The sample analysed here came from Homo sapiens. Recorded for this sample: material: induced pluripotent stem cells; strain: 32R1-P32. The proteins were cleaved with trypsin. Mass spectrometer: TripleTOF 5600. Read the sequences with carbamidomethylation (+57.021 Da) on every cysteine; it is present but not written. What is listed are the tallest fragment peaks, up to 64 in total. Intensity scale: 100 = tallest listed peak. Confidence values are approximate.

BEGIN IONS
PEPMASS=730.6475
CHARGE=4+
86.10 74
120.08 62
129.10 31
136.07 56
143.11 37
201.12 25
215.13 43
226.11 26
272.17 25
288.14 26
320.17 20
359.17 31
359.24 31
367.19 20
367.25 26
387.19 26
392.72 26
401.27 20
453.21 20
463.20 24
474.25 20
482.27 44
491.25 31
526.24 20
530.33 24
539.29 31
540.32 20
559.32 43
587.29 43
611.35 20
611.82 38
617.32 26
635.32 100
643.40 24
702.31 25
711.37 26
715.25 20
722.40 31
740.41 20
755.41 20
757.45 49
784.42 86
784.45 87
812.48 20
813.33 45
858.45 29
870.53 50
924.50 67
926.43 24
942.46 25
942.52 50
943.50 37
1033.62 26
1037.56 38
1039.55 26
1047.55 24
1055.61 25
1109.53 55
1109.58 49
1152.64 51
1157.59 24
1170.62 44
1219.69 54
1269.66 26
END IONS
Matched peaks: 86.10 is imm(L/I) | 120.08 is imm(F) | 288.14 is b_3-H2O | 359.24 is y_3 | 392.72 is y_7++ | 491.25 is b_9++ | 559.32 is y_5 | 611.82 is b_11++ | 617.32 is b_6-H2O | 635.32 is b_6 | 784.42 is y_7 | 924.50 is y_9-H2O | 942.52 is y_9 | 1037.56 is y_10-H2O | 1055.61 is y_10 | 1109.53 is b_10 | 1170.62 is y_11
First choice: HPASLEFQAQITTLLVDLGTPQAEIAR (prob. 90%)
Modifications: none; Chemical formula: C130H211N35O41; Calculated mass: 2918.5502 Da; Share of listed intensity explained: 36%; Bond coverage: 10 of 26; Protein's organism: Homo sapiens; Neutral mass: 2918.561 Da; Stretches of unproven order: H1-E6, F7-A9, T12-V16, G19-T20, P21-Q22, A23-E24, I25-R27